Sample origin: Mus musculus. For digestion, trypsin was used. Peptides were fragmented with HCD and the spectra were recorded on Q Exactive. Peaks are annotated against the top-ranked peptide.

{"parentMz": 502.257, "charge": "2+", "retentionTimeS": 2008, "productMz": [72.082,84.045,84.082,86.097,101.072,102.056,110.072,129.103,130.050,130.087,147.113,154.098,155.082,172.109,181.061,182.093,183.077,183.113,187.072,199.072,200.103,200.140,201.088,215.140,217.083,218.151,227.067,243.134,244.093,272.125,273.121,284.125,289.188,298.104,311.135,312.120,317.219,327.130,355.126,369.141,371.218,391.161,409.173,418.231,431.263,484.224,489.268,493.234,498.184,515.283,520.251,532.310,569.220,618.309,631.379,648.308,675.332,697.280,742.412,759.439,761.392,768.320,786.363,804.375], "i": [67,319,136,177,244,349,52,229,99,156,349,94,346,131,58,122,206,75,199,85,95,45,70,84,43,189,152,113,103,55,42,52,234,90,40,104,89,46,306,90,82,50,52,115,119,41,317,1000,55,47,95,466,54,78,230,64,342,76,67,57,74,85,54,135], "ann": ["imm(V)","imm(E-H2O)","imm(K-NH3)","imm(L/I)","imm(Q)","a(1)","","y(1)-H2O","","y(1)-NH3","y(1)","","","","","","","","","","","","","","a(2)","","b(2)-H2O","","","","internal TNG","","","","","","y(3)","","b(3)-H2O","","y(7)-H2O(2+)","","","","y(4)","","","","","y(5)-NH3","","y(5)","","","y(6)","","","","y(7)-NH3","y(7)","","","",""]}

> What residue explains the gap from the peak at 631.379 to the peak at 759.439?
The difference is 128.060, which corresponds to glutamine (Q), residue mass 128.059.

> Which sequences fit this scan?
EDQVTNGLK [0.99]

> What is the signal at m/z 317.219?
What appears at m/z 317.219 is y(3), namely the last 3 residues (GLK), charge 1+.